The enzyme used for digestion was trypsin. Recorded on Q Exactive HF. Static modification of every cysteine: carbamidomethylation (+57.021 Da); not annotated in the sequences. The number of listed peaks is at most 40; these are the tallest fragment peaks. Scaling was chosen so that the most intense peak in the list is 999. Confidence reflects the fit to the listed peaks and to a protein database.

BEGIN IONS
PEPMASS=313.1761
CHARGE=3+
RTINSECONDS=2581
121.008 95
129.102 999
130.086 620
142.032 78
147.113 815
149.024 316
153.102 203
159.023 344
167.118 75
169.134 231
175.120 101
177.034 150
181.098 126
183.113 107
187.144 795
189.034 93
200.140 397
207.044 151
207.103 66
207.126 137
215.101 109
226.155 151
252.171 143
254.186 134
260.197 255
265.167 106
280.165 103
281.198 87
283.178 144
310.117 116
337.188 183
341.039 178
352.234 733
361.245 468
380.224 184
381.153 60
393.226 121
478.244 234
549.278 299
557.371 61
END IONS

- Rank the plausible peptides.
  1. AKT(ph)PVTLK	0.99

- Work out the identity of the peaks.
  {"y1": 147.11, "y2": 260.20, "y3": 361.25, "y5": 557.37, "b2": 200.14, "b3": 381.15, "y1-H2O": 129.10, "y1-NH3": 130.09, "b2-NH3": 183.11, "b3-H3PO4": 283.18}